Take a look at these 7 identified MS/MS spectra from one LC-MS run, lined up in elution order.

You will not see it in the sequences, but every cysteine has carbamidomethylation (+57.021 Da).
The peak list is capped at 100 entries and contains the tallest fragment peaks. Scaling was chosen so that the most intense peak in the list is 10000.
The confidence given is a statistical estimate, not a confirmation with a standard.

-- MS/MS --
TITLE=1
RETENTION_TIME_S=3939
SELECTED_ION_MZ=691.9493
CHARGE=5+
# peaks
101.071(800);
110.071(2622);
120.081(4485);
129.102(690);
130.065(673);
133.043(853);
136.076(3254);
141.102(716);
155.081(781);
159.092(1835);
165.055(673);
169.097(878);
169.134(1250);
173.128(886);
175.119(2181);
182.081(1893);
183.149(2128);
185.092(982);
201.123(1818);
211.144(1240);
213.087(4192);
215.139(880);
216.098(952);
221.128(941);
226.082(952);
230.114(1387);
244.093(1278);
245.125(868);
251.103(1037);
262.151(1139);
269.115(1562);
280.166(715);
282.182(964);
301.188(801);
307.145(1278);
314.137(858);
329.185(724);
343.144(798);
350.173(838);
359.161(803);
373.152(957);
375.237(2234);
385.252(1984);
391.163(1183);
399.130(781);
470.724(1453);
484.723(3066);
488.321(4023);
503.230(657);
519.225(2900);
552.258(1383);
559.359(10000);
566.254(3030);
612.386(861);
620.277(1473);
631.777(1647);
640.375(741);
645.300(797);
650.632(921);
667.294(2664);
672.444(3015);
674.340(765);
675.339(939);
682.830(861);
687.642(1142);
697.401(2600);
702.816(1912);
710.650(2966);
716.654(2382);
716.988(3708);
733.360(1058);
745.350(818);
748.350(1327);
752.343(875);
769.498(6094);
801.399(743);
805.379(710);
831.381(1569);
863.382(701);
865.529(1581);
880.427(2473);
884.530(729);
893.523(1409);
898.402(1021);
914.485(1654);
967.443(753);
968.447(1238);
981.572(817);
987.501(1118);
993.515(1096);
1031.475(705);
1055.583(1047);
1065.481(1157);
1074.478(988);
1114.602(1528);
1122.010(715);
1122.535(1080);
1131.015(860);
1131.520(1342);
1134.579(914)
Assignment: VAGHHEAEHYMAAVYEHQSILTPDPLALLSR (prob. 99%)
Interpreted peaks:
- imm. Q, 101.071
- imm. H, 110.071
- imm. Y, 136.076
- internal-SI-CO, 173.128
- y_1, 175.119
- internal-PL-CO, 183.149
- internal-PD-CO, 185.092
- internal-SI, 201.123
- internal-PL, 211.144
- internal-PD, 213.087
- internal-LT, 215.139
- internal-QS, 216.098
- y_2-NH3, 245.125
- y_2, 262.151
- internal-PLA, 282.182
- b_6-H2O++, 307.145
- internal-TPD, 314.137
- internal-QSI, 329.185
- y_3, 375.237
- y_7++, 385.252
- b_9++, 484.723
- y_4, 488.321
- y_5, 559.359
- b_10++, 566.254
- b_11++, 631.777
- b_12++, 667.294
- y_6, 672.444
- b_18+++, 687.642
- b_13++, 702.816
- b_19+++, 716.654
- b_19+++ 13C, 716.988
- b_14++, 752.343
- y_7, 769.498
- b_8, 831.381
- y_8, 884.530
- b_16++, 898.402
- b_9, 968.447
- y_9, 981.572
- b_19-H2O++, 1065.481
- b_19++, 1074.478
- b_20-H2O++, 1122.010
- b_20++, 1131.015
- b_20++ 13C, 1131.520

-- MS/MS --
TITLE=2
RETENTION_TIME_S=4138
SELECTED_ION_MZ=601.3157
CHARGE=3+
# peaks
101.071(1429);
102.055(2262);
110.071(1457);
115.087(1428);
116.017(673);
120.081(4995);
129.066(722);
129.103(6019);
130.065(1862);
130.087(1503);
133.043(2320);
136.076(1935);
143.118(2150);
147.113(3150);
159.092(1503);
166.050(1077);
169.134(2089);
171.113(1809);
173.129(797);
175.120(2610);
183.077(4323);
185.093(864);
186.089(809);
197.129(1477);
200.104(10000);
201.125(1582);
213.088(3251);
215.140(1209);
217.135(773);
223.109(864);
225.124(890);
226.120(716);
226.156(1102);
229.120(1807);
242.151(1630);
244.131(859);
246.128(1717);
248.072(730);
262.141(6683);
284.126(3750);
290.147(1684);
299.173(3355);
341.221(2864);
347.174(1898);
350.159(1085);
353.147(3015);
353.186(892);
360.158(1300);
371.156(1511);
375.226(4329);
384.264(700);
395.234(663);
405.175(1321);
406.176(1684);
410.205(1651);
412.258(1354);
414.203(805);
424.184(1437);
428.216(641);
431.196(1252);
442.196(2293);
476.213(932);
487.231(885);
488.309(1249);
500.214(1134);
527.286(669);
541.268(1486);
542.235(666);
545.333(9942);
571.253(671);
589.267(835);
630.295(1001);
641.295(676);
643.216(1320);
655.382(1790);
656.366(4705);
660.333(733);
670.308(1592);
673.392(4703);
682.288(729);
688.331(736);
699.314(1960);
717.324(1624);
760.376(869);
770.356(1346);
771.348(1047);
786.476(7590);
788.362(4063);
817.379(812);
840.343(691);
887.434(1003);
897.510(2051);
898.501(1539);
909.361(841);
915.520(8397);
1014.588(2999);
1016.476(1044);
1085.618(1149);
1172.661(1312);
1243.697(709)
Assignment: AQFPDASAVELQGLIDK (prob. 99%)
Interpreted peaks:
- imm. Q, 101.071
- imm. E, 102.055
- imm. F, 120.081
- y_1-H2O, 129.103
- y_1-NH3, 130.087
- internal-AV-CO, 143.118
- y_1, 147.113
- internal-AV, 171.113
- b_2-NH3, 183.077
- internal-PD-CO, 185.093
- internal-QG, 186.089
- b_2, 200.104
- internal-VE-CO, 201.125
- internal-PD, 213.088
- internal-VE, 229.120
- internal-LQ, 242.151
- y_2-H2O, 244.131
- y_2, 262.141
- internal-PDA, 284.126
- internal-LQG, 299.173
- b_3, 347.174
- internal-FPD, 360.158
- internal-PDAS, 371.156
- y_3, 375.226
- internal-LQGL, 412.258
- internal-ELQG, 428.216
- internal-FPDA, 431.196
- internal-PDASA, 442.196
- y_4, 488.309
- internal-PDASAV, 541.268
- y_5, 545.333
- b_6, 630.295
- y_6-H2O, 655.382
- y_6-NH3, 656.366
- y_6, 673.392
- b_7-H2O, 699.314
- b_7, 717.324
- b_8-H2O, 770.356
- y_7, 786.476
- b_8, 788.362
- b_9, 887.434
- y_8-H2O, 897.510
- y_8-NH3, 898.501
- y_8, 915.520
- y_9, 1014.588
- b_10, 1016.476
- y_10, 1085.618
- y_11, 1172.661
- y_12, 1243.697

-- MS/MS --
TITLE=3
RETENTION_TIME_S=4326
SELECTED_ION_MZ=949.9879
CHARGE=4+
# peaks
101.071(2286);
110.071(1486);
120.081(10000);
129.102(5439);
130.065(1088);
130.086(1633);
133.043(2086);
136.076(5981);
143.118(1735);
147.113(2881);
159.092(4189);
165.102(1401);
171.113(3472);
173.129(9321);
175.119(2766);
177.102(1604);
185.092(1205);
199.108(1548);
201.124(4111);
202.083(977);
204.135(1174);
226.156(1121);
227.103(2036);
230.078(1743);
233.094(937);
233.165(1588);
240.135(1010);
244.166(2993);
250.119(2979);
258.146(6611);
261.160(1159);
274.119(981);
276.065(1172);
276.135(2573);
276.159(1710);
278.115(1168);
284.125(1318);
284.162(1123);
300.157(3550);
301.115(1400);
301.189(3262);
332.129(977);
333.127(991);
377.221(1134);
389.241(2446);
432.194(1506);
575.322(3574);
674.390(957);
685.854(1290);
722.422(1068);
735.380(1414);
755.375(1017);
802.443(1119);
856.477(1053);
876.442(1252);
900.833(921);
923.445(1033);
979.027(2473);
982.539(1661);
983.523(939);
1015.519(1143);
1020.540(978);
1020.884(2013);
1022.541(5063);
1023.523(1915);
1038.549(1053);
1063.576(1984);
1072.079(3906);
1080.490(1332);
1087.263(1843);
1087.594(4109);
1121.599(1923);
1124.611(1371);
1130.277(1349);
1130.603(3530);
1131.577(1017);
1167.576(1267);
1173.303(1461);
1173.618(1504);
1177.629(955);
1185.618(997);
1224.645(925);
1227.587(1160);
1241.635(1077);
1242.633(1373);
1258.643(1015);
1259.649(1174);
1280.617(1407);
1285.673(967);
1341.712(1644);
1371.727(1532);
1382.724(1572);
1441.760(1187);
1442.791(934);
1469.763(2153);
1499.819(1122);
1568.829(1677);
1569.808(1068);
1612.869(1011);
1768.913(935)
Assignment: SLGFCDTNSKGIFQVVSGGMVLQLQRGDQVWIEK (prob. 99%)
Interpreted peaks:
- imm. Q, 101.071
- imm. F, 120.081
- y_1-H2O, 129.102
- y_1-NH3, 130.086
- imm. C(cam), 133.043
- internal-LG-CO, 143.118
- y_1, 147.113
- imm. W, 159.092
- internal-LG, 171.113
- a_2, 173.129
- b_2, 201.124
- internal-NS, 202.083
- internal-IF-CO, 233.165
- b_3-H2O, 240.135
- b_3, 258.146
- internal-IF, 261.160
- internal-CD, 276.065
- internal-FQ, 276.135
- y_2, 276.159
- internal-GDQ, 301.115
- y_3, 389.241
- y_4, 575.322
- y_5, 674.390
- y_6, 802.443
- y_14++, 856.477
- y_17++, 979.027
- y_18++, 1022.541
- y_19-NH3++, 1063.576
- y_19++, 1072.079
- y_20++, 1121.599
- y_9, 1130.603
- y_30+++, 1131.577
- y_21++, 1185.618
- y_10-NH3, 1241.635
- y_10-NH3 13C, 1242.633
- y_10, 1258.643
- y_10 13C, 1259.649
- b_12, 1280.617
- y_11, 1371.727
- y_26-H2O++, 1442.791
- y_12, 1499.819
- y_13, 1612.869

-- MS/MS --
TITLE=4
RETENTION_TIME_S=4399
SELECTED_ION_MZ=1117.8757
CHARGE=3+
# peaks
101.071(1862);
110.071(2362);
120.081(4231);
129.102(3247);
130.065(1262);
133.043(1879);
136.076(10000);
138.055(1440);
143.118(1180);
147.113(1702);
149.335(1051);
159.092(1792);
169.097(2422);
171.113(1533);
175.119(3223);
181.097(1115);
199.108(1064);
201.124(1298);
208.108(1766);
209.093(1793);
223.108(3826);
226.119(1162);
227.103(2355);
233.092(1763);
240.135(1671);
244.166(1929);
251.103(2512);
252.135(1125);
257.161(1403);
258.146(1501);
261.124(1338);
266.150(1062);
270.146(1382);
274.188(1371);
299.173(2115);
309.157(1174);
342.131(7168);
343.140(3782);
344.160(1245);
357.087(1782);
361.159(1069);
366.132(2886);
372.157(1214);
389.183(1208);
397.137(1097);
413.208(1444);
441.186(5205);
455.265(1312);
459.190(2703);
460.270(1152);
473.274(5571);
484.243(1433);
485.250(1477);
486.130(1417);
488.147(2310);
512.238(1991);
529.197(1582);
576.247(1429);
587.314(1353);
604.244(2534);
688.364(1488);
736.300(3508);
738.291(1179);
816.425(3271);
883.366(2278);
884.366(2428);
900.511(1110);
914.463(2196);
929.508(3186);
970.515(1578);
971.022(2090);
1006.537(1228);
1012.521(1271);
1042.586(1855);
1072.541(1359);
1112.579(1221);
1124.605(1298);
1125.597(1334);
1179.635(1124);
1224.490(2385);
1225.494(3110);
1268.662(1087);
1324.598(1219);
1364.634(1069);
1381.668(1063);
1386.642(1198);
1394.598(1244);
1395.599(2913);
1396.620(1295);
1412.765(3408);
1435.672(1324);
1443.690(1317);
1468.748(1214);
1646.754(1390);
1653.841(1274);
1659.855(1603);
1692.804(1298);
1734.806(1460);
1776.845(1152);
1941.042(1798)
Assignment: QPYSYDFPEDVAPALGTSFSHLLGATNPTQK (prob. 90%)
Interpreted peaks:
- a_1, 101.071
- imm. H, 110.071
- imm. F, 120.081
- y_1-H2O, 129.102
- imm. Y, 136.076
- y_1, 147.113
- b_2-H2O, 208.108
- b_2-NH3, 209.093
- b_2, 226.119
- internal-APA, 240.135
- y_2-H2O, 257.161
- y_2-NH3, 258.146
- internal-PED, 342.131
- internal-GATN, 344.160
- internal-SYD, 366.132
- b_3-NH3, 372.157
- b_3, 389.183
- y_4-H2O, 455.265
- b_4-NH3, 459.190
- y_4, 473.274
- internal-FSHL, 485.250
- internal-PEDVA, 512.238
- internal-YSYD, 529.197
- y_5, 587.314
- y_6, 688.364
- b_6-H2O, 736.300
- y_8, 816.425
- b_7-H2O, 883.366
- b_7-H2O 13C, 884.366
- y_9, 929.508
- y_19++, 970.515
- y_19++ 13C, 971.022
- y_10, 1042.586
- y_11, 1179.635
- b_10-H2O, 1224.490
- b_10-H2O 13C, 1225.494
- b_12-H2O, 1394.598

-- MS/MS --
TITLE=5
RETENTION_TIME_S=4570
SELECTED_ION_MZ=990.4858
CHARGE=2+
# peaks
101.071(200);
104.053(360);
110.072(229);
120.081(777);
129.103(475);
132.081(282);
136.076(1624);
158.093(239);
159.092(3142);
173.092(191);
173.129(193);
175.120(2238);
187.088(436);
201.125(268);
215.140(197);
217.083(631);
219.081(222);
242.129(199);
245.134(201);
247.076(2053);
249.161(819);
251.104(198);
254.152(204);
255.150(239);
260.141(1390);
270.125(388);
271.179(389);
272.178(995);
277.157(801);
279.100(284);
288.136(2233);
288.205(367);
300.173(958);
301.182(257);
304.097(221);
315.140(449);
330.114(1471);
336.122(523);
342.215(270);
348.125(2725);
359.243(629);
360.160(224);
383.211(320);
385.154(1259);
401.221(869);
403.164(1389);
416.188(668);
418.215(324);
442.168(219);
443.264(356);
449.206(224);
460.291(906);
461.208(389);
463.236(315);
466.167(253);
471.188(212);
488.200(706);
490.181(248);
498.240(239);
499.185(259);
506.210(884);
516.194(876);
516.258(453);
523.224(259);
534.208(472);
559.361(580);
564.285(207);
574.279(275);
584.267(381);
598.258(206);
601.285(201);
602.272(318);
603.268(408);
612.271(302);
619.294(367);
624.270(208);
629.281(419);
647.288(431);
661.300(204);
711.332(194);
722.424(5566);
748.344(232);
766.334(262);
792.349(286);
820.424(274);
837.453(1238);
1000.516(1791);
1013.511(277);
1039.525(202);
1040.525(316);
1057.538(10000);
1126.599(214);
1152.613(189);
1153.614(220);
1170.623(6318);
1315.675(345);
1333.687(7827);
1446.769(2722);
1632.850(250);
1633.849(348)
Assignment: MDTWLYLGYDYVTALR (prob. 99%)
Interpreted peaks:
- imm. M, 104.053
- imm. Y, 136.076
- y_1-NH3, 158.093
- imm. W, 159.092
- internal-TA, 173.092
- internal-VT-CO, 173.129
- y_1, 175.120
- internal-VT, 201.125
- internal-DT, 217.083
- a_2, 219.081
- b_2, 247.076
- internal-LY-CO, 249.161
- internal-YD-CO, 251.104
- internal-TW-CO, 260.141
- internal-TW-H2O, 270.125
- y_2-NH3, 271.179
- internal-WL-CO, 272.178
- internal-LY, 277.157
- internal-YD, 279.100
- internal-TW, 288.136
- y_2, 288.205
- internal-WL, 300.173
- b_3-H2O, 330.114
- internal-GYD, 336.122
- y_3-NH3, 342.215
- b_3, 348.125
- y_3, 359.243
- internal-TWL-H2O, 383.211
- internal-DTW-H2O, 385.154
- internal-TWL, 401.221
- internal-DTW, 403.164
- y_4-NH3, 443.264
- internal-LGYD, 449.206
- y_4, 460.291
- internal-WLY, 463.236
- internal-GYDY, 499.185
- a_4, 506.210
- b_4-H2O, 516.194
- b_4, 534.208
- y_5, 559.361
- internal-TWLY, 564.285
- a_5, 619.294
- b_5-H2O, 629.281
- b_5, 647.288
- y_6, 722.424
- b_6-H2O, 792.349
- y_7-NH3, 820.424
- y_7, 837.453
- y_8, 1000.516
- y_9-H2O, 1039.525
- y_9, 1057.538
- y_10-H2O, 1152.613
- y_10-H2O 13C, 1153.614
- y_10, 1170.623
- y_11-H2O, 1315.675
- y_11, 1333.687
- y_12, 1446.769
- y_13, 1632.850
- y_13 13C, 1633.849

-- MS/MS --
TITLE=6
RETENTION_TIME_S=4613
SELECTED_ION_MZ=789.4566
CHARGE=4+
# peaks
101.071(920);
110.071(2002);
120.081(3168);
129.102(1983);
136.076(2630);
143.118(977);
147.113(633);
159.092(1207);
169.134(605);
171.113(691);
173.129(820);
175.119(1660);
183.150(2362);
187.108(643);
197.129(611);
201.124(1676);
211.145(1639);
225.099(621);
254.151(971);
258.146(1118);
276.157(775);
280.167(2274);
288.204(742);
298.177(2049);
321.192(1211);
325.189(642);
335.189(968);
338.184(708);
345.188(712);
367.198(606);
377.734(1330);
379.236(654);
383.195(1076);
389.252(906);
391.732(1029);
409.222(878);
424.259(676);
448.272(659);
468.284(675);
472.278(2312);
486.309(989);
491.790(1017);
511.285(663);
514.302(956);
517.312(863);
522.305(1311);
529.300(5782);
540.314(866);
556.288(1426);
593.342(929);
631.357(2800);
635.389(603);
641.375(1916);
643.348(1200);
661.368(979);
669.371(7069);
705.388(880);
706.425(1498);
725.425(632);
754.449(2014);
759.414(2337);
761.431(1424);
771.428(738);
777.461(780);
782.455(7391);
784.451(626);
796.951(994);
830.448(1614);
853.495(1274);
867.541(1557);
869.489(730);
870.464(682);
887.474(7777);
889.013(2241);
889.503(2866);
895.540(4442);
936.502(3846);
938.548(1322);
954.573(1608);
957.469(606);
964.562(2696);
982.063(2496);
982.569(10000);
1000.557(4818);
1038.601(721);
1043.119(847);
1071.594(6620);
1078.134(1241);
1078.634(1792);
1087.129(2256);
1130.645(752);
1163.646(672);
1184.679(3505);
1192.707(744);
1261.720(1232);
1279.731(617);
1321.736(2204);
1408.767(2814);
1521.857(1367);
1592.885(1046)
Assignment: STRPNLILSPLSVALALSHLALGAQNQTLR (prob. 99%)
Interpreted peaks:
- imm. Q, 101.071
- imm. H, 110.071
- internal-VA-CO, 143.118
- internal-VA, 171.113
- internal-LS-CO, 173.129
- y_1, 175.119
- internal-PL-CO, 183.150
- internal-SV, 187.108
- internal-LS, 201.124
- internal-PL, 211.145
- internal-SH, 225.099
- internal-SVA, 258.146
- internal-LSP-H2O, 280.167
- y_2, 288.204
- internal-LSP, 298.177
- internal-PNL, 325.189
- b_6++, 335.189
- internal-LSH, 338.184
- b_3, 345.188
- y_3, 389.252
- b_7++, 391.732
- internal-ALSH, 409.222
- b_8++, 448.272
- internal-PLSVA, 468.284
- b_9++, 491.790
- y_4, 517.312
- b_10++, 540.314
- b_5, 556.288
- y_5, 631.357
- a_6, 641.375
- y_12++, 661.368
- b_6, 669.371
- b_14++, 725.425
- y_6, 759.414
- y_14++, 761.431
- b_7, 782.455
- y_15++, 796.951
- y_7, 830.448
- y_16++, 853.495
- a_8, 867.541
- y_8, 887.474
- y_17++, 889.013
- b_8, 895.540
- y_18++, 938.548
- a_9, 954.573
- b_9-H2O, 964.562
- y_19++, 982.063
- b_9, 982.569
- y_9, 1000.557
- y_20++, 1038.601
- y_10, 1071.594
- b_21++, 1078.134
- b_21++ 13C, 1078.634
- y_21++, 1087.129
- y_22++, 1130.645
- y_11, 1184.679
- b_11, 1192.707
- b_12-H2O, 1261.720
- b_12, 1279.731
- y_12, 1321.736
- y_13, 1408.767
- y_14, 1521.857
- y_15, 1592.885

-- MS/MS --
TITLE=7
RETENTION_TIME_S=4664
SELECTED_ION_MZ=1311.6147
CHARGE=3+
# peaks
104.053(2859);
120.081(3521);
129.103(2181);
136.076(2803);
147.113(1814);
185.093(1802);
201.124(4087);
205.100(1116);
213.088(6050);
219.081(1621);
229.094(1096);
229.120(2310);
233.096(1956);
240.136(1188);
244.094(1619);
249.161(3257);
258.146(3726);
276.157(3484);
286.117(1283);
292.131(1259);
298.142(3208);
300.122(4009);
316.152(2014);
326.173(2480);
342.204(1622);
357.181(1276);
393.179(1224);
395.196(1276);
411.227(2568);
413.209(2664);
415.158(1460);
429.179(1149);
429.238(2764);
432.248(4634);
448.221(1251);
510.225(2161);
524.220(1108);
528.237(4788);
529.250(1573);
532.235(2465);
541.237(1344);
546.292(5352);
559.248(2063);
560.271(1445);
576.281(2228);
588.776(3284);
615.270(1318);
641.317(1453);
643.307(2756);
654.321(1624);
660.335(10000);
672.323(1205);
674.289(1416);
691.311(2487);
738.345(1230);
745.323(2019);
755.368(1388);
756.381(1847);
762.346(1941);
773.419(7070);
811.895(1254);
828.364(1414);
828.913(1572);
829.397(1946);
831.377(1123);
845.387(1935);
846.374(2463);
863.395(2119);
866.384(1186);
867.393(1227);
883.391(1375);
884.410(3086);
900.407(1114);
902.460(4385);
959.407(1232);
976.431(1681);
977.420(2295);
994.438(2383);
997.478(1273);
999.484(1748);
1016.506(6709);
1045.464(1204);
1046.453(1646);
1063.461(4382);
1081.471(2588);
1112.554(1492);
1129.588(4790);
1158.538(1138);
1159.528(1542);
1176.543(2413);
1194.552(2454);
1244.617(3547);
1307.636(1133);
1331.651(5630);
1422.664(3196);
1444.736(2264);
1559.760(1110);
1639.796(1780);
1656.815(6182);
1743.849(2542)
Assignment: YLGNQDATMSILDISMMTGFSPDLSDLNELNNGVEK (prob. 99%)
Interpreted peaks:
- imm. M, 104.053
- imm. F, 120.081
- y_1-H2O, 129.103
- imm. Y, 136.076
- y_1, 147.113
- internal-SP, 185.093
- internal-SI, 201.124
- internal-GF, 205.100
- internal-PD, 213.088
- internal-MS, 219.081
- internal-NN, 229.094
- internal-LD, 229.120
- internal-TM, 233.096
- internal-QD, 244.094
- a_2, 249.161
- y_2-H2O, 258.146
- y_2, 276.157
- internal-NNG, 286.117
- internal-GFS, 292.131
- internal-DIS-H2O, 298.142
- internal-SPD, 300.122
- internal-DIS, 316.152
- internal-PDL, 326.173
- internal-ILD, 342.204
- internal-LNE, 357.181
- internal-TGFS, 393.179
- internal-SPDL, 413.209
- internal-GNQD, 415.158
- internal-SILD, 429.238
- y_4, 432.248
- b_4, 448.221
- y_5, 546.292
- b_5, 576.281
- internal-PDLSDL, 641.317
- y_6-NH3, 643.307
- y_6, 660.335
- b_6, 691.311
- b_7-NH3, 745.323
- b_7, 762.346
- y_7, 773.419
- y_15++, 828.913
- b_8-H2O, 845.387
- b_8-NH3, 846.374
- b_8, 863.395
- y_8, 902.460
- b_9-H2O, 976.431
- b_9, 994.438
- y_9-NH3, 999.484
- y_9, 1016.506
- b_10-H2O, 1063.461
- b_10, 1081.471
- y_10-NH3, 1112.554
- y_10, 1129.588
- b_11-H2O, 1176.543
- b_11, 1194.552
- y_11, 1244.617
- b_12, 1307.636
- y_12, 1331.651
- b_13, 1422.664
- y_13, 1444.736
- y_14, 1559.760
- y_15-NH3, 1639.796
- y_15, 1656.815
- y_16, 1743.849

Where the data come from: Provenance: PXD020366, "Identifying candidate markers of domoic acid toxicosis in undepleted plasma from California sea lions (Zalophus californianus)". Source organism: Zalophus californianus. Plasma diluted, reduced (DTT), alkylated (chloroacetamide), LysC/trypsin digested, C18 spin-column cleanup; nanoLC C18 65 min gradient on Orbitrap Fusion Lumos, positive mode, data-dependent HCD, high-resolution MS1 and MS2, label-free MS1 quantification. Sample conditions: material: plasma, undepleted. The digestion used trypsin. The spectra were recorded on Orbitrap Fusion Lumos.